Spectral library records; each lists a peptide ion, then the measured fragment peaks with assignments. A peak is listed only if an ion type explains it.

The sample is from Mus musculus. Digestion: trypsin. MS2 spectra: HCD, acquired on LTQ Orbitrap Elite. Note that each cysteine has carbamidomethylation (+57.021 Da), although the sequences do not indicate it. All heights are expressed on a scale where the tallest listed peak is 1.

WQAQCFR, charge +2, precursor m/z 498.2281
120.08: 0.076 imm. F
133.04: 0.021 imm. C(cam)
158.09: 0.052 y1-NH3
159.09: 1.000 imm. W
175.12: 0.170 y1
200.10: 0.038 QA internal
298.12: 0.236 b2-NH3
305.16: 0.036 y2-NH3
315.14: 0.072 b2
322.19: 0.055 y2
360.13: 0.043 AQC internal
465.19: 0.087 y3-NH3
482.22: 0.125 y3
610.28: 0.167 y4
664.29: 0.046 y5-NH3
681.31: 0.944 y5
792.34: 0.675 y6-NH3
809.37: 0.368 y6
Chance of being right: 0.99

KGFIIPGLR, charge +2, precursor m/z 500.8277
120.08: 0.145 imm. F
155.08: 0.037 PG internal
158.09: 0.056 y1-NH3
168.11: 0.058 b2-H2O
169.10: 0.076 b2-NH3
175.12: 0.292 y1
186.13: 0.100 b2
233.17: 0.049 FI-CO internal
261.16: 0.044 FI internal
268.17: 0.056 IPG internal
315.19: 0.074 b3-H2O
316.17: 0.080 b3-NH3
318.18: 0.091 GFI internal
333.20: 0.114 b3
418.29: 0.112 a4
425.26: 0.241 y4-NH3
429.25: 0.057 b4-NH3
442.28: 0.758 y4
446.28: 0.136 b4
492.32: 0.098 precursor-NH3²⁺
531.37: 0.088 a5
555.37: 0.431 y5
559.37: 0.070 b5
668.45: 0.377 y6
815.52: 0.305 y7
872.55: 1.000 y8
Chance of being right: 0.90

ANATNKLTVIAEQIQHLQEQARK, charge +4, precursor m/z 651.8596
129.10: 0.198 y1-H2O
157.13: 0.067 IA-CO internal
169.06: 0.142 b2-NH3
173.09: 0.067 AT internal
185.13: 0.073 IA internal
186.09: 0.339 b2
187.14: 0.153 LT-CO internal
201.09: 0.104 AE internal
215.14: 0.079 LT internal
240.10: 0.068 b3-NH3
243.14: 0.074 y4-NH3²⁺
257.12: 0.082 b3
258.11: 0.084 EQ internal
329.14: 0.186 AEQ internal
398.72: 0.078 b8-H2O²⁺
442.23: 0.094 IAEQ internal
448.25: 0.076 b9-H2O²⁺
502.31: 0.111 y4
505.28: 0.151 y8²⁺
560.30: 0.091 y9-H2O²⁺
560.80: 0.144 y9-NH3²⁺
569.31: 0.109 y9²⁺
600.31: 0.073 b6
625.85: 0.247 y10²⁺
631.35: 0.151 y5
680.87: 0.109 y11-H2O²⁺
681.37: 0.269 y11-NH3²⁺
689.88: 0.216 y11²⁺
713.39: 0.107 b7
744.40: 0.064 b20³⁺
745.40: 0.195 y12-H2O²⁺
754.40: 0.523 y12²⁺
759.41: 0.253 y6
781.41: 0.131 y13-NH3²⁺
789.92: 1.000 y13²⁺
796.43: 0.207 b8-H2O
807.12: 0.099 y21³⁺
814.44: 0.235 b8
846.46: 0.426 y14²⁺
872.49: 0.231 y7
895.50: 0.181 b9-H2O
913.51: 0.318 b9
946.52: 0.184 y16²⁺
1003.06: 0.107 y17²⁺
1009.55: 0.326 y8
1137.61: 0.197 y9
Chance of being right: 0.99

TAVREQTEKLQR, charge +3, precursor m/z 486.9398
145.10: 0.711 a2
173.09: 0.345 b2
175.12: 0.282 y1
264.17: 0.041 y4-NH3²⁺
272.68: 0.107 y4²⁺
286.15: 0.060 y2-NH3
303.18: 0.203 y2
328.20: 0.064 y5-H2O²⁺
343.18: 0.038 b6²⁺
384.70: 0.052 b7-H2O²⁺
387.73: 0.051 y6²⁺
416.26: 0.574 y3
428.26: 0.056 b4
442.75: 0.041 y7-H2O²⁺
443.25: 0.047 y7-NH3²⁺
453.26: 0.069 y11³⁺
480.94: 0.271 precursor-H2O³⁺
481.27: 0.286 precursor-NH3³⁺
513.28: 0.044 b9-H2O²⁺
544.36: 0.481 y4
557.31: 0.106 b5
570.31: 0.040 b10-NH3²⁺
578.82: 0.053 b10²⁺
585.82: 0.107 y9-NH3²⁺
594.33: 0.156 y9²⁺
634.86: 0.085 y10-H2O²⁺
635.35: 0.195 y10-NH3²⁺
643.86: 1.000 y10²⁺
657.37: 0.061 a6
670.38: 0.042 y11-H2O²⁺
670.87: 0.185 y11-NH3²⁺
673.40: 0.207 y5
679.38: 0.579 y11²⁺
685.36: 0.189 b6
758.42: 0.053 a7
768.40: 0.052 b7-H2O
774.45: 0.115 y6
786.41: 0.104 b7
887.45: 0.062 a8
915.45: 0.184 b8
1031.55: 0.039 y8
Chance of being right: 0.99

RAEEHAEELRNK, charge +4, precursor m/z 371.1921
129.10: 0.297 y1-H2O
130.09: 0.175 y1-NH3
147.11: 0.095 y1
173.09: 0.252 AE-CO internal
201.09: 0.179 AE internal
209.10: 0.044 HA internal
228.15: 0.149 b2
249.10: 0.082 EH-H2O internal
265.67: 0.438 y4²⁺
267.11: 0.041 EH internal
303.15: 0.064 b5-H2O²⁺
303.64: 0.068 b5-NH3²⁺
312.15: 0.953 b5²⁺
321.19: 0.078 y5-H2O²⁺
329.19: 0.226 a3
332.85: 0.131 y8³⁺
347.67: 0.350 b6²⁺
357.19: 0.519 b3
366.69: 0.131 precursor-H2O⁴⁺
366.94: 0.118 precursor-NH3⁴⁺
385.71: 0.139 y6-H2O²⁺
394.72: 0.150 y6²⁺
400.23: 0.175 y3-NH3
407.87: 0.178 b10³⁺
412.19: 0.306 b7²⁺
417.26: 0.130 y3
421.72: 0.043 y7-NH3²⁺
430.24: 0.421 y7²⁺
445.89: 0.118 b11³⁺
446.22: 0.183 b11³⁺ isotope
458.23: 0.351 a4
467.71: 0.071 b8-H2O²⁺
476.71: 0.279 b8²⁺
486.23: 1.000 b4
498.76: 0.073 y8²⁺
513.32: 0.060 y4-NH3
530.34: 0.108 y4
623.29: 0.108 b5
642.35: 0.088 y5-NH3
659.38: 0.249 y5
788.43: 0.087 y6
Chance of being right: 0.99